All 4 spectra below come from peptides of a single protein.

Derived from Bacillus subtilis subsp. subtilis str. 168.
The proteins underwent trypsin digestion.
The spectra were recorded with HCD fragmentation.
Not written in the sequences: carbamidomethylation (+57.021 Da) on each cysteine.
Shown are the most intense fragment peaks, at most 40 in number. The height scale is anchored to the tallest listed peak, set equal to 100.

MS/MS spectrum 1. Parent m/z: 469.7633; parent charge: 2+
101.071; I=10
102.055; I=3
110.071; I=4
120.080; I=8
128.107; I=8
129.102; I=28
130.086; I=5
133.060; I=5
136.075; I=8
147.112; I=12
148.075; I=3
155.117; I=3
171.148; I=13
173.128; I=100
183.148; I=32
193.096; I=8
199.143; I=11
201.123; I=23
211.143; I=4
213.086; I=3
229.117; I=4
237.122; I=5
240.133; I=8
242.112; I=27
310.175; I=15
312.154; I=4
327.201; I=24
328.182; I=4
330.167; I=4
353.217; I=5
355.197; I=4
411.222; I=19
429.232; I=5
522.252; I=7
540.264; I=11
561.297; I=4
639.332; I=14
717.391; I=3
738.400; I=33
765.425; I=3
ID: TVVVETYK
Certainty: 99%
Assignments: 102.055: immonium E; 129.102: y1-H2O; 130.086: y1-NH3; 136.075: immonium Y; 147.112: y1; 171.148: internal VV-CO; 173.128: a2; 199.143: internal VV; 201.123: b2; 229.117: internal VE; 310.175: y2; 312.154: internal VET-H2O; 330.167: internal VET; 411.222: y3; 429.232: internal VVET; 522.252: y4-H2O; 540.264: y4; 639.332: y5; 738.400: y6

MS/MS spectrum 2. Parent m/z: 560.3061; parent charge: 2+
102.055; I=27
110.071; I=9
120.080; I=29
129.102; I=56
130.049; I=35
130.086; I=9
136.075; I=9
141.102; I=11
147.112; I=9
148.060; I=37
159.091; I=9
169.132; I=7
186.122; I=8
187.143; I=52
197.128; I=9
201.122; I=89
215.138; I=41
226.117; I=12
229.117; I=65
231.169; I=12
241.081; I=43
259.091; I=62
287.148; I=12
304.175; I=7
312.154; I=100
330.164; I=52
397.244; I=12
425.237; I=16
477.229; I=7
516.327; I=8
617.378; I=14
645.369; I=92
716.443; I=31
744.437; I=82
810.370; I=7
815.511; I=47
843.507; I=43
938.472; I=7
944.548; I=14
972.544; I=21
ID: FRLVEVVEE
Certainty: 99%
Assignments: 102.055: immonium E; 120.080: immonium F; 130.049: y1-H2O; 148.060: y1; 259.091: y2-H2O; 287.148: b2-NH3; 304.175: b2; 516.327: b4; 617.378: a5; 645.369: b5; 716.443: a6; 744.437: b6; 815.511: a7; 843.507: b7; 944.548: a8; 972.544: b8

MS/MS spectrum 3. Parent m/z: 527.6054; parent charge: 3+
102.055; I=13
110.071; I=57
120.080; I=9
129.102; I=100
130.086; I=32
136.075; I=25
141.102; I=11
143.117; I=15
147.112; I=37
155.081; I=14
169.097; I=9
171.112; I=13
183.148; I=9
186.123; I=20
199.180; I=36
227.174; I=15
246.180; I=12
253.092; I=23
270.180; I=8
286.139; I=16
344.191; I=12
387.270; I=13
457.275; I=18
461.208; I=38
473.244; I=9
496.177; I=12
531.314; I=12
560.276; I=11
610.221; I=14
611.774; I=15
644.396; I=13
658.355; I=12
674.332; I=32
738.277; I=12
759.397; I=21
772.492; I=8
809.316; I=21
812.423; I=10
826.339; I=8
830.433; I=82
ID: HDENNQAKIGDIVK
Certainty: 99%
Assignments: 102.055: immonium E; 110.071: immonium H; 129.102: y1-H2O; 130.086: y1-NH3; 147.112: y1; 246.180: y2; 253.092: b2; 286.139: internal IGD; 496.177: b4; 531.314: y5; 610.221: b5; 611.774: b11++; 644.396: y6; 738.277: b6; 772.492: y7; 809.316: b7

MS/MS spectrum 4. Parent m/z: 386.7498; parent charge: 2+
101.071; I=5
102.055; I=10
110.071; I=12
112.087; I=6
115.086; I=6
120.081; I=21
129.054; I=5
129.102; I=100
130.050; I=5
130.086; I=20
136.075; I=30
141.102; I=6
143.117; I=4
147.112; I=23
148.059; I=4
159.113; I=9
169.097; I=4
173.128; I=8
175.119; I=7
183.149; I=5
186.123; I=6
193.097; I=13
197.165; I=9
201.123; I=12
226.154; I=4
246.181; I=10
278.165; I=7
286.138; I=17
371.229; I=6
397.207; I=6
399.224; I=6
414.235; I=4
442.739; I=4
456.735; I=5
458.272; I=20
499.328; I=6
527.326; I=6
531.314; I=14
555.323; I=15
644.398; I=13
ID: KIGDIVK
Certainty: 99%
Assignments: 129.102: y1-H2O; 130.086: y1-NH3; 147.112: y1; 246.181: y2; 286.138: internal IGD; 397.207: b4-NH3; 399.224: internal IGDI; 414.235: b4; 531.314: y5; 644.398: y6

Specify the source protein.
Small ribosomal subunit protein uS17 (rpsQ, P12874).

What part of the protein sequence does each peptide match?
TVVVETYK (24-31), HDENNQAKIGDIVK (49-62), KIGDIVK (56-62), FRLVEVVEE (75-83).

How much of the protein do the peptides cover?
The sequence coverage is 31 of 87 residues, equal to 36%.